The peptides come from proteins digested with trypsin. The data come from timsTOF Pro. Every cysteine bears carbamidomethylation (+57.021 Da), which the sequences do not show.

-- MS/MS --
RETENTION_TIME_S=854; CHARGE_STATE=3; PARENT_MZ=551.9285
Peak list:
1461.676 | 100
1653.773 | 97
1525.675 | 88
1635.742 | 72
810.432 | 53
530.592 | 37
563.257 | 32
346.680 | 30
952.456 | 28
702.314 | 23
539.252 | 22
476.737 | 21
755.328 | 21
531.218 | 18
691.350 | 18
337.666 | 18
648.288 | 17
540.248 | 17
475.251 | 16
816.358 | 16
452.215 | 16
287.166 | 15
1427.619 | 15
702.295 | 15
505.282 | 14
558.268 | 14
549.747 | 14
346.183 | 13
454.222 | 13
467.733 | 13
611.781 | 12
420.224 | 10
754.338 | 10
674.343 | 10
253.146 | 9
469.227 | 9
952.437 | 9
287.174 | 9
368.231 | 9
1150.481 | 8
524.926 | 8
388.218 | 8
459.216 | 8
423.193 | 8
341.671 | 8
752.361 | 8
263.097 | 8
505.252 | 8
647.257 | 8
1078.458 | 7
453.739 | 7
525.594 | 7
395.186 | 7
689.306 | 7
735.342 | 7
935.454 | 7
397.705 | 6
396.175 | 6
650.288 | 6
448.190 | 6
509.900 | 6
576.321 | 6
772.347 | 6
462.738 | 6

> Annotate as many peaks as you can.
452.22 y4 | 539.25 y5 | 702.31 y6 | 816.36 y7 | 1078.46 y9 | 1525.68 y14 | 368.23 b4 | 505.28 b5 | 253.15 b5^2 | 576.32 b6 | 691.35 b7 | 346.18 b7^2 | 952.46 b9 | 476.74 b9^2 | 558.27 b10^2 | 754.34 b14^2 | 287.17 y3-CH4SO | 388.22 y4-CH4SO | 475.25 y5-CH4SO | 752.36 y7-CH4SO | 531.22 y9-NH3^2 | 1461.68 y14-CH4SO | 337.67 b7-NH3^2 | 935.45 b9-NH3 | 467.73 b9-H2O^2 | 549.75 b10-NH3^2 | 1653.77 precursor | 563.26 internal PAAHAD

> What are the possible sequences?
KPAAHADFNYSTGM(ox)K
Match confidence: 99%

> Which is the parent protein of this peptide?
Cytochrome c2 (CCNA_03030, A0A0H3CC26), residues 106 to 120.

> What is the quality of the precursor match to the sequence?
Calculated m/z: 551.9278; error: +1.2 ppm.

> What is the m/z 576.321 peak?
Ion: b6. m/z: 576.321. Corresponds to the first 6 residues (KPAAHA), charge 1+.